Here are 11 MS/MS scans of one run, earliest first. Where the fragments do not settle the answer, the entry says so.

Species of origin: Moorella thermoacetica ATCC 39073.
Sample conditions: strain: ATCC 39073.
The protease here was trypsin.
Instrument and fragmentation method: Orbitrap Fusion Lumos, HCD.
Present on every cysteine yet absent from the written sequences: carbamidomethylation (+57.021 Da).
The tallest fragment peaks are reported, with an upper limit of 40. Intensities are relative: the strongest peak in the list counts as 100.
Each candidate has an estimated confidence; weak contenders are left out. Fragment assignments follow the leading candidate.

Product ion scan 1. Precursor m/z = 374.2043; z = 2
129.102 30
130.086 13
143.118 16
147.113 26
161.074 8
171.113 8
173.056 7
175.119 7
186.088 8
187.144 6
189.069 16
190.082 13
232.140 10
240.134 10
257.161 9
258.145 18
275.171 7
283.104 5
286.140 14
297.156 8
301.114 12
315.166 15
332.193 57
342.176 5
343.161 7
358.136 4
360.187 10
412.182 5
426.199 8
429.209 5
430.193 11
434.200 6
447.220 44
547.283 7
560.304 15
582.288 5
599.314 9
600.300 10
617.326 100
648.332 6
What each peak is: 175.119 y1+; 232.140 y2+; 434.200 y4+; 547.283 y5+; 648.332 y6+
Rank 1: VTLSDGR (prob. 90%)
Precursor error: +2.4 ppm; Precursor neutral mass: 746.394 Da; Stretches of unproven order: S4-D5
Probably mixed in: MGLDGQK/2 at m/z 374.69, with 147.113 y1+; 189.069 b2+; 275.171 y2+; 332.193 y3+; 447.220 y4+; 560.304 y5+; 617.326 y6+

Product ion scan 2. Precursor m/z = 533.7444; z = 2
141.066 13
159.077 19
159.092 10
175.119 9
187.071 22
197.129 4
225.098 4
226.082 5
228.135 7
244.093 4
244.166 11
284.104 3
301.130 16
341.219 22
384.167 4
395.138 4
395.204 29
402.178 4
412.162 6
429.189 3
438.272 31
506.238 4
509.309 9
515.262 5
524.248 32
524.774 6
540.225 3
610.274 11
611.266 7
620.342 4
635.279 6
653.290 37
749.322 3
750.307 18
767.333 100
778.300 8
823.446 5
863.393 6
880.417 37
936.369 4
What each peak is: 175.119 y1+; 395.204 y3+; 524.248 y4+; 653.290 y5+; 767.333 y6+; 384.167 y6++; 880.417 y7+; 187.071 b2+; 506.238 y4-H2O+; 635.279 y5-H2O+; 749.322 y6-H2O+; 750.307 y6-NH3+; 863.393 y7-NH3+; 159.077 a2+; 226.082 int. NE-H2O; 228.135 int. IN; 244.093 int. NE
Rank 1: GEINEEGYR (prob. 99%)
Precursor error: +1.4 ppm; Precursor neutral mass: 1065.474 Da; Stretches of unproven order: G1-E2, G7-Y8
Probably mixed in: QNWQAPPPK/2 at m/z 533.28, with 244.166 y2+; 341.219 y3+; 429.189 b3+; 438.272 y4+; 509.309 y5+; 823.446 y7+

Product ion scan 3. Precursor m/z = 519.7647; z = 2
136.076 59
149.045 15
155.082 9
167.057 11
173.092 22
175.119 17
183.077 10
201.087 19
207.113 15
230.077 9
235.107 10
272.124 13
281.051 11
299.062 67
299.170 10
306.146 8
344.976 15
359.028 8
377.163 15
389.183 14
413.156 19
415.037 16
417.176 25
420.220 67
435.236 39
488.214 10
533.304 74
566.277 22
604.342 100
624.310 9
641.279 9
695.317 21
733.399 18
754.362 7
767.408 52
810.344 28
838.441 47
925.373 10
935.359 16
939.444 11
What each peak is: 175.119 y1+; 420.220 y4+; 533.304 y5+; 604.342 y6+; 767.408 y7+; 838.441 y8+; 201.087 b2+; 272.124 b3+; 183.077 b2-H2O+; 417.176 b4-H2O+; 488.214 b5-H2O+; 173.092 a2+; 207.113 int. AY-CO; 235.107 int. AY; 306.146 int. AAY; 136.076 Imm-Y
Rank 1: EAAYALGSTR (prob. 99%)
Precursor error: +0.6 ppm; Precursor neutral mass: 1037.515 Da; Stretches of unproven order: E1-A2, G7-T9
Probably mixed in: NDDEMPYR/2 at m/z 520.21, with 230.077 b2+; 435.236 y3+; 566.277 y4+; 695.317 y5+; 810.344 y6+; 925.373 y7+

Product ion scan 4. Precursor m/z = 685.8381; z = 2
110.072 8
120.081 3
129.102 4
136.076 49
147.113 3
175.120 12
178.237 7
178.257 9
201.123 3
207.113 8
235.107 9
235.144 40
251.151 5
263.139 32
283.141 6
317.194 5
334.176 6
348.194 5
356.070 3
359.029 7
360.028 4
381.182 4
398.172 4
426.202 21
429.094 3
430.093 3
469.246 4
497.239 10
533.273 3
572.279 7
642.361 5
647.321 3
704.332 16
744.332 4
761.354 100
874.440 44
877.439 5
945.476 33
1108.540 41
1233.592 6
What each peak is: 175.120 y1+; 317.194 y3+; 533.273 y5+; 704.332 y7+; 761.354 y8+; 381.182 y8++; 874.440 y9+; 945.476 y10+; 1108.540 y11+; 263.139 b2+; 426.202 b3+; 497.239 b4+; 744.332 y8-NH3+; 235.144 a2+; 469.246 a4+; 207.113 int. YA-CO; 235.107 int. YA; 334.176 int. VYA; 348.194 int. YAI; 136.076 Imm-Y
Rank 1: YVYAIGGNSEAAR (prob. 99%)
Precursor error: -0.7 ppm; Precursor neutral mass: 1369.662 Da; Stretches of unproven order: Y1-V2, G7-N8, S9-E10

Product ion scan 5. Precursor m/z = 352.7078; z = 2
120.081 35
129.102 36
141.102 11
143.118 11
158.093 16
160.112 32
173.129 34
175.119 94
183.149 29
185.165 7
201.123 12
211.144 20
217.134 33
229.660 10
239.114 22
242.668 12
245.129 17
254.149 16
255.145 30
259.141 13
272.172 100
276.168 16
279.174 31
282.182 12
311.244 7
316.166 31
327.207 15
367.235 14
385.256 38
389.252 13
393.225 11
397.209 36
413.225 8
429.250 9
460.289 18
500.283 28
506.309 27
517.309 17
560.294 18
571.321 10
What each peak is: 389.252 y4+; 460.289 y5+; 245.129 b2+; 316.166 b3+; 129.102 y1-H2O+; 217.134 a2+
Rank 1: MLAKGGK (prob. 70%)
Precursor neutral mass: 703.401 Da

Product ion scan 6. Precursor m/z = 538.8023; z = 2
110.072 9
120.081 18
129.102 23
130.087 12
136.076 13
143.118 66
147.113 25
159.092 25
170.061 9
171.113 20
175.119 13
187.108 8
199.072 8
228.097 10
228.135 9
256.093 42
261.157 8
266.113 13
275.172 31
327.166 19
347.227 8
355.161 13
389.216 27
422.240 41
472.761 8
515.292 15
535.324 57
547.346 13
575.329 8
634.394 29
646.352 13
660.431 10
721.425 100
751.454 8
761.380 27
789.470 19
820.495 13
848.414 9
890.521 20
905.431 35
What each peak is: 147.113 y1+; 347.227 y3+; 547.346 y5+; 660.431 y6+; 789.470 y7+; 890.521 y8+; 129.102 y1-H2O+; 130.087 y1-NH3+; 159.092 Imm-W
Rank 1: WTEISISLK (prob. 99%)
Precursor error: -1.2 ppm; Precursor neutral mass: 1075.590 Da; Stretches of unproven order: S5-I6, S7-L8

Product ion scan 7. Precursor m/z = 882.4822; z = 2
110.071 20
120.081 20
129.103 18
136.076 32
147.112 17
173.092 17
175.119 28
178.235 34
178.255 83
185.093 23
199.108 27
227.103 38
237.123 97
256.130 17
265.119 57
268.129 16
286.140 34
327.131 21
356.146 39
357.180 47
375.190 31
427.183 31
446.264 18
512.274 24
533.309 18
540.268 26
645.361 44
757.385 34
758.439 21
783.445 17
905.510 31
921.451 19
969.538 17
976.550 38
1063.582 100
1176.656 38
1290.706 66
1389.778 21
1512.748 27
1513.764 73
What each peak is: 147.112 y1+; 446.264 y4+; 645.361 y6+; 758.439 y7+; 905.510 y8+; 976.550 y9+; 1063.582 y10+; 1176.656 y11+; 1290.706 y12+; 1389.778 y13+; 375.190 b4+; 129.103 y1-H2O+; 185.093 b2-H2O+; 286.140 b3-H2O+; 357.180 b4-H2O+; 120.081 Imm-F
Rank 1: TTTAVNLSAFIAQEGLK (prob. 99%)
Precursor error: +1.9 ppm; Precursor neutral mass: 1762.950 Da; Stretches of unproven order: T1-A4, A12-Q13, E14-L16

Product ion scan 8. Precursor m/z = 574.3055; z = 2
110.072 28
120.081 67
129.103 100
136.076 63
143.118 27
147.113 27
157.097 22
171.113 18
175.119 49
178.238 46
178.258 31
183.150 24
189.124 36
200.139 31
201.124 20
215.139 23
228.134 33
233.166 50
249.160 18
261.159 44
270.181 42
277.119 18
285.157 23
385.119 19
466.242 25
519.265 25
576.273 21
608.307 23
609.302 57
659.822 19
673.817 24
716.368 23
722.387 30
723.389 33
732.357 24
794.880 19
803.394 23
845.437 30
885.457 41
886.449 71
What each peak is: 189.124 y2+; 157.097 b2+; 270.181 b3+; 732.357 b7+; 845.437 b8+; 171.113 y2-H2O+; 285.157 y3-H2O+; 129.103 a2+; 120.081 Imm-F
Rank 1: GVIFEEGLNIG (prob. 99%)
Precursor error: +3.8 ppm; Precursor neutral mass: 1146.596 Da; Stretches of unproven order: G1-V2, F4-G7, I10-G11

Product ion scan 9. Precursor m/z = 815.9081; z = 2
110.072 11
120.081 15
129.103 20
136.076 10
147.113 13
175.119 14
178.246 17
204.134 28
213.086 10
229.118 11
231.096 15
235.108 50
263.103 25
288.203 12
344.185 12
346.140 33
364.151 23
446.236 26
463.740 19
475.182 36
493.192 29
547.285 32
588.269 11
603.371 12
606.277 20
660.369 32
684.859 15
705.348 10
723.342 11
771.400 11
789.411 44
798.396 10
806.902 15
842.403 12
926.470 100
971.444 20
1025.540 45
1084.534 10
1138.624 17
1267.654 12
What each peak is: 147.113 y1+; 204.134 y2+; 446.236 y5+; 547.285 y6+; 660.369 y7+; 789.411 y8+; 926.470 y9+; 463.740 y9++; 1025.540 y10+; 1138.624 y11+; 1267.654 y12+; 684.859 y13++; 263.103 b2+; 364.151 b3+; 493.192 b4+; 606.277 b5+; 705.348 b6+; 842.403 b7+; 971.444 b8+; 1084.534 b9+; 129.103 y1-H2O+; 771.400 y8-H2O+; 346.140 b3-H2O+; 475.182 b4-H2O+; 588.269 b5-H2O+; 235.108 a2+; 806.902 parent-H2O++; 213.086 int. TE-H2O; 231.096 int. TE; 110.072 Imm-H; 120.081 Imm-F
Rank 1: DFTELVHELTGGQGK (prob. 99%)
Precursor error: +1.1 ppm; Precursor neutral mass: 1629.802 Da; Stretches of unproven order: D1-F2, G11-Q13

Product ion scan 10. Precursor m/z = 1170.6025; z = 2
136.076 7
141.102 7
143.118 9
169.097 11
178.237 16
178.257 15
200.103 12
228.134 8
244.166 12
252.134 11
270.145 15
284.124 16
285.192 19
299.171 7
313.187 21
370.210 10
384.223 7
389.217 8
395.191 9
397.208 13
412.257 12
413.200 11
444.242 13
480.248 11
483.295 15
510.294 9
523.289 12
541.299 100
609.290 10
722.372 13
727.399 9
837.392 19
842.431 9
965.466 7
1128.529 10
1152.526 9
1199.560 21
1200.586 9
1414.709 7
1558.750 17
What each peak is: 480.248 y4+; 609.290 y5+; 722.372 y6+; 837.392 y7+; 965.466 y8+; 1128.529 y9+; 1199.560 y10+; 1558.750 y13+; 200.103 b3+; 313.187 b4+; 412.257 b5+; 483.295 b6+; 285.192 a4+; 284.124 int. DAP; 397.208 int. IDAP; 136.076 Imm-Y
Rank 1: AAGIVAIDAPYVAYQDLEGFEK (prob. 90%)
Precursor error: +9.4 ppm; Precursor neutral mass: 2339.190 Da; Stretches of unproven order: A1-G3, I7-A9, P10-V12, G19-K22
Probably mixed in: APTFPADIITLDLEDSVPPAEK/2 at m/z 1170.11, with 169.097 b2+; 270.145 b3+; 541.299 y5+; 727.399 y7+; 842.431 y8+

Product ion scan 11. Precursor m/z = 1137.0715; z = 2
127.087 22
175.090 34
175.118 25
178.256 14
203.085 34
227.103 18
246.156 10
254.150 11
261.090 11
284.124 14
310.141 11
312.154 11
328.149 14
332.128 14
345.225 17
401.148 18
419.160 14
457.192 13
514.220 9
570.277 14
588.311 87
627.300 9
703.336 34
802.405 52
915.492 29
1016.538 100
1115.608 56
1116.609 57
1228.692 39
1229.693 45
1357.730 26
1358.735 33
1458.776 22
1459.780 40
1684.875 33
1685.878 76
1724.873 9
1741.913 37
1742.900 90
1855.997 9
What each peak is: 175.118 y1+; 246.156 y2+; 345.225 y3+; 588.311 y5+; 703.336 y6+; 802.405 y7+; 915.492 y8+; 1016.538 y9+; 1115.608 y10+; 1228.692 y11+; 1357.730 y12+; 1458.776 y13+; 1684.875 y15+; 1741.913 y16+; 203.085 b2+; 332.128 b3+; 419.160 b4+; 1724.873 y16-NH3+; 401.148 b4-H2O+; 175.090 a2+; 227.103 int. PE; 261.090 int. ME; 284.124 int. GPE; 310.141 int. PET-H2O; 328.149 int. PET; 457.192 int. PETE; 570.277 int. PETEL; 1116.609 y10+ isotope; 1229.693 y11+ isotope; 1358.735 y12+ isotope
Rank 1: AMESLGPETELVTIVDNEVAR (prob. 99%)
Precursor error: +1.2 ppm; Precursor neutral mass: 2272.128 Da; Stretches of unproven order: A1-M2, P7-E8, N17-E18